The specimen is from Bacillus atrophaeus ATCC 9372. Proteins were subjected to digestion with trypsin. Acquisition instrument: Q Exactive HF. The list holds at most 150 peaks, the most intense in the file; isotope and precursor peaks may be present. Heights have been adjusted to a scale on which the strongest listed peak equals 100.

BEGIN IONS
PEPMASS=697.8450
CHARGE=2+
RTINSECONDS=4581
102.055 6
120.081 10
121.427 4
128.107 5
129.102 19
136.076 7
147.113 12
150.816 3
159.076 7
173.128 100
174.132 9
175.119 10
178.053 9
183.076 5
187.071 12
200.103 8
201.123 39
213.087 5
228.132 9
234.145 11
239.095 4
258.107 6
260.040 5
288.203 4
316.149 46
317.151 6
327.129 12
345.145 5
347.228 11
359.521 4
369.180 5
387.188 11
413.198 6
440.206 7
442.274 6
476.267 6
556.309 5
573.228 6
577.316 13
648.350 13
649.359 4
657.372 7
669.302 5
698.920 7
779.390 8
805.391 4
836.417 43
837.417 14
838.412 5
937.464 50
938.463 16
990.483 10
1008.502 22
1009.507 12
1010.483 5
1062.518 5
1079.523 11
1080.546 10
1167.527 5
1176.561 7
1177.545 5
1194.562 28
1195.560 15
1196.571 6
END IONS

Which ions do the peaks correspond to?
- y1 +K, 147.11
- y2 +S, 234.15
- y3 +L, 347.23
- y4 +E, 476.27
- y5 +T, 577.32
- y6 +A, 648.35
- y7 +M, 779.39
- y8 +G, 836.42
- y9 +T, 937.46
- y10 +A, 1008.50
- y11 +A, 1079.52
- y12 +D, 1194.56
- b2 +SI, 201.12
- b3 +D, 316.15
- b4 +A, 387.19
- y1-H2O, 129.10
- y10-H2O, 990.48
- y11-NH3, 1062.52
- y12-H2O, 1176.56
- y12-NH3, 1177.55
- b4-H2O, 369.18
- b5-H2O, 440.21
- a2, 173.13
- int. TG, 159.08
- int. DA, 187.07
- int. DAA, 258.11
- imm E, 102.06
- a2+i, 174.13
- b3+i, 317.15
- y6+i, 649.36
- y8+i, 837.42
- y9+i, 938.46
- y10+i, 1009.51
- y12+i, 1195.56
- y12+2i, 1196.57

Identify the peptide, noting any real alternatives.
#1 SIDAATGMATELSK (0.99)

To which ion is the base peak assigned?
The ion a2 gives the peak at m/z 173.128; it corresponds to the first 2 residues (SI), charge 1+, minus CO.

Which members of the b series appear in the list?
b2, b3 and b4.

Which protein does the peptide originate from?
histidine kinase (BATR1942_12335, A0ABM5LZR2), residues 182 to 195.